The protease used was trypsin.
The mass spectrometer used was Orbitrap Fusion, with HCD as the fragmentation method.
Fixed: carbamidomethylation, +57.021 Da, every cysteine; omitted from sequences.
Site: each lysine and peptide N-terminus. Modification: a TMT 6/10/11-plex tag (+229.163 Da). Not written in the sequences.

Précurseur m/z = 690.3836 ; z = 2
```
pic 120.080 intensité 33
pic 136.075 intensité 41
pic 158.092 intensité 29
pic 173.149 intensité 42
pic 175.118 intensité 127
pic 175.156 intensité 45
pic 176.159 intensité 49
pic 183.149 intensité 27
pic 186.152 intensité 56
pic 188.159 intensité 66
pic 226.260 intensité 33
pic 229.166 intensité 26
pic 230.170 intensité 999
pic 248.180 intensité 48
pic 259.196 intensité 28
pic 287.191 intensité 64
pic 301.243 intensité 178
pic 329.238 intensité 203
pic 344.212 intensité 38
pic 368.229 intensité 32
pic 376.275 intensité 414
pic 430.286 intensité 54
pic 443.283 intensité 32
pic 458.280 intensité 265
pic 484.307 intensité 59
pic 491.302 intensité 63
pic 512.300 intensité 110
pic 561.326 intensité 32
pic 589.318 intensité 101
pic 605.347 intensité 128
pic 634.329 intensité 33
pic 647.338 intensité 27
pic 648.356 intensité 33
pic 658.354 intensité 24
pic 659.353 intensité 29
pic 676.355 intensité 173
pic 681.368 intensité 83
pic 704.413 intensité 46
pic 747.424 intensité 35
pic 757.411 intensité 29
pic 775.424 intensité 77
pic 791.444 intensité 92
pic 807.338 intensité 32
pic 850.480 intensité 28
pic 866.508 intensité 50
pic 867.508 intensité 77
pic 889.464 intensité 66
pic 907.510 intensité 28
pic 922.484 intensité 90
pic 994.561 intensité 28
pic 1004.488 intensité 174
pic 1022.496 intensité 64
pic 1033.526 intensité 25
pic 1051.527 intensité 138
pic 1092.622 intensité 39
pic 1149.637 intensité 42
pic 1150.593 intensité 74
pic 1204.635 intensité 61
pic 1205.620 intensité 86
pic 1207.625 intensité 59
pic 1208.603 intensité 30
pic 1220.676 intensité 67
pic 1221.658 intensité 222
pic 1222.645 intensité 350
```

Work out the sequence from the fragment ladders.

The precursor's neutral mass is 1378.753 Da, given m/z 690.3836 and charge 2+.

y ions in order from the C-terminus, measured from water plus a proton (19.018):
y1 376.275: +357.257 = K(+229.16)
y2 491.302: +115.027 = D
y3 605.347: +114.045 = N
y4 704.413: +99.066 = V
y5 791.444: +87.031 = S
y6 922.484: +131.040 = M
y7 1051.527: +129.043 = E
MH+ - last y ion: 328.23 = V with the terminal +229.16

b series, reading in from the N-terminus, initial value a proton (1.007):
b1 329.238: +328.231 = V with the terminal +229.16
b2 458.280: +129.042 = E
b3 589.318: +131.038 = M
b4 676.355: +87.037 = S
b5 775.424: +99.069 = V
b6 889.464: +114.040 = N
b7 1004.488: +115.024 = D
Final b -> MH+ less water: 357.26 = K(+229.16)

The peptide comes out as VEMSVNDK, calculated mass 1378.753 Da.

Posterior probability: 0.99
Annotation:
tag ion: 230.170
a1: 301.243
b1: 329.238
y1: 376.275
a2: 430.286
b2: 458.280
y2: 491.302
a3: 561.326
b3: 589.318
y3: 605.347
a4: 648.356
b4: 676.355
y4: 704.413
a5: 747.424
b5-H2O: 757.411
b5: 775.424
y5: 791.444
b6: 889.464
y6: 922.484
b7: 1004.488
y7-H2O: 1033.526
y7: 1051.527